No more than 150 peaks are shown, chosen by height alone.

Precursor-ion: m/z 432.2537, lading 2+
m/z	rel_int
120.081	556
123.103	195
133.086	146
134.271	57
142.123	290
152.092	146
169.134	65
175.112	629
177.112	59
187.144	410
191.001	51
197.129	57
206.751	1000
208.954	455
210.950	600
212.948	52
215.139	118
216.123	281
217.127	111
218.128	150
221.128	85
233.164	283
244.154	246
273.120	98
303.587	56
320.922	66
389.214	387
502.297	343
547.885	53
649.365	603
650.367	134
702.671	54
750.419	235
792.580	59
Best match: LTFIVDR
Chance of being right: 98%
Mass error: +1.8 ppm | Precursor neutral mass: 862.493 Da
Fragment assignments: y3 389.214, y4 502.297, y5 649.365, y6 750.419, b2 215.139, y2-NH3 273.120, b2-H2O 197.129, a2 187.144, imm(F) 120.081, y5 isotope 650.367

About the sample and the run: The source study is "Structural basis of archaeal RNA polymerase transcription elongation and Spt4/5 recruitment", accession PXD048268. The sample under study is from Pyrococcus furiosus. Protein digestion was performed with trypsin. The experiment used Q Exactive HF as its mass spectrometer.